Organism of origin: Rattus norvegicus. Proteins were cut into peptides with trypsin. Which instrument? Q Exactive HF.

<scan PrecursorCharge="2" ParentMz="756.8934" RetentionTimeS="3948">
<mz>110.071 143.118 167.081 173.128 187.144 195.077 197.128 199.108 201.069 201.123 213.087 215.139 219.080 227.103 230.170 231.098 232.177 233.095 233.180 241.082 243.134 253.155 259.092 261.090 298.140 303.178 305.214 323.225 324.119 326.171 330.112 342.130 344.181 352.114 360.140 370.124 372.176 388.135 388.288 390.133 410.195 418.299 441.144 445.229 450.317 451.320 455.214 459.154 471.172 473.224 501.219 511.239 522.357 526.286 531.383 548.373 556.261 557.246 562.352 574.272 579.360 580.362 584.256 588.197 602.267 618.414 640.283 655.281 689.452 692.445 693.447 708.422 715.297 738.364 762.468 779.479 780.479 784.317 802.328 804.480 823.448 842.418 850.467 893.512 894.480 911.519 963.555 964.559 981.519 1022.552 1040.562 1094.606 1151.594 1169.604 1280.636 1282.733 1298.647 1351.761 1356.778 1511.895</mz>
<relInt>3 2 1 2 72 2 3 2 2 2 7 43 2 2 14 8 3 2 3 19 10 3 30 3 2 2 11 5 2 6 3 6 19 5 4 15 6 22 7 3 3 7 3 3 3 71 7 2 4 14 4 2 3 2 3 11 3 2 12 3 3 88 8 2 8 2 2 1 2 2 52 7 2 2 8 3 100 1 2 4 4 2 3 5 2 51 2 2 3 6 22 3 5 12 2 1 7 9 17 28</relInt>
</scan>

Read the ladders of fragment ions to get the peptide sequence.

From precursor m/z 756.8934 and charge 2+, the neutral mass comes to 1511.772 Da.

y-ion ladder, read starting at the C-terminus, from H2O plus a proton (19.018):
y1 451.320: +432.302 = K(+304.21)
y2 580.362: +129.042 = E
y3 693.447: +113.085 = L/I
y4 780.479: +87.032 = S
y5 911.519: +131.040 = M
y6 1040.562: +129.043 = E
y7 1169.604: +129.042 = E
y8 1298.647: +129.043 = E
From the final y ion to the whole peptide (MH+): 214.13 = a gap (could be L/I + T, in either order)

b ions: N-terminus first, starting mass one proton (1.007):
b2 215.139: +214.132 = a gap (could be L/I + T, in either order)
b3 344.181: +129.042 = E
b4 473.224: +129.043 = E
b5 602.267: +129.043 = E

The steps fix {214.132}EEEMSLEK[TMTpro], where a mass stands for residues that they leave open. Each L may be isoleucine.

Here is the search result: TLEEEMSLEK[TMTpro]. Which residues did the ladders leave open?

214.132 Da is TL, whose residues add up to 214.132.
The whole peptide comes to 1511.771 Da, against 1511.772 measured.

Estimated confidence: 99%
Peak identities: 173.128 int(SL-CO) | 187.144 a2 | 197.128 b2-H2O | 201.069 int(MS-H2O) | 201.123 int(SL) | 215.139 b2 | 219.080 int(MS) | 231.098 int(EE-CO) | 233.095 int(EM-CO) | 241.082 int(EE-H2O) | 243.134 int(LE) | 259.092 int(EE) | 261.090 int(EM) | 305.214 whole tag | 326.171 b3-H2O | 344.181 b3 | 370.124 int(EEE-H2O) | 372.176 int(LEE) | 388.135 int(EEE) | 390.133 int(EEM) | 445.229 a4 | 451.320 y1 | 455.214 b4-H2O | 473.224 b4 | 501.219 int(LEEE) | 562.352 y2-H2O | 574.272 a5 | 580.362 y2 | 584.256 b5-H2O | 602.267 b5 | 693.447 y3 | 715.297 b6-H2O | 762.468 y4-H2O | 780.479 y4 | 802.328 b7-H2O | 893.512 y5-H2O | 911.519 y5 | 1022.552 y6-H2O | 1040.562 y6 | 1151.594 y7-H2O | 1169.604 y7 | 1280.636 y8-H2O | 1298.647 y8